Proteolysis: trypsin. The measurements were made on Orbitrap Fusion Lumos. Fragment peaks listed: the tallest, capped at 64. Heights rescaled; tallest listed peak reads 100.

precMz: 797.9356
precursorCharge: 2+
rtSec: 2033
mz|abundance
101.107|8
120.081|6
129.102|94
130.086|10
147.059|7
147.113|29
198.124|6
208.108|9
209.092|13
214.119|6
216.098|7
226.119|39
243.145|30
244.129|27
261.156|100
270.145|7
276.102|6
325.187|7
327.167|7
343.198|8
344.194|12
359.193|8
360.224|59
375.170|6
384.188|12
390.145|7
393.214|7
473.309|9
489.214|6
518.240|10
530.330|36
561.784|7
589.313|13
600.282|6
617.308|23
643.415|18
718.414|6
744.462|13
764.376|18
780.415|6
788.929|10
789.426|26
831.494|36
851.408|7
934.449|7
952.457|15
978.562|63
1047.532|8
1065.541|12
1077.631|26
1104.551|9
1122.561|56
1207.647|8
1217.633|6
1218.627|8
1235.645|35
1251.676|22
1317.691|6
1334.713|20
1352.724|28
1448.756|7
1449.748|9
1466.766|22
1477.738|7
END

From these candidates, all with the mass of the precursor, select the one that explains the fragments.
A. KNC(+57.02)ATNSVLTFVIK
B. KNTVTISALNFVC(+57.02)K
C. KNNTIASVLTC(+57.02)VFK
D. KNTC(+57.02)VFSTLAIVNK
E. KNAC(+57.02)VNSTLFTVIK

Candidate D. Totals of matched b and y ions: 5 for A, 8 for B, 5 for C, 14 for D and 5 for E.

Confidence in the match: 90%
Runners-up: KNTC(+57.02)VFTSLAIVNK [10%]
Peak annotations (best match):
m/z 147.113: y_1
m/z 261.156: y_2
m/z 360.224: y_3
m/z 473.309: y_4
m/z 1251.676: y_11
m/z 1352.724: y_12
m/z 1466.766: y_13
m/z 243.145: b_2
m/z 344.194: b_3
m/z 1122.561: b_10
m/z 561.784: b_10 2+
m/z 1235.645: b_11
m/z 1334.713: b_12
m/z 1448.756: b_13
m/z 129.102: y_1-H2O
m/z 130.086: y_1-NH3
m/z 244.129: y_2-NH3
m/z 343.198: y_3-NH3
m/z 1449.748: y_13-NH3
m/z 226.119: b_2-NH3
m/z 327.167: b_3-NH3
m/z 1104.551: b_10-H2O
m/z 1217.633: b_11-H2O
m/z 1218.627: b_11-NH3
m/z 1317.691: b_12-NH3
m/z 101.107: a_1
m/z 1207.647: a_11
m/z 788.929: prec-H2O 2+
m/z 789.426: prec-NH3 2+
m/z 214.119: int. VN
m/z 216.098: int. NT
m/z 120.081: immonium F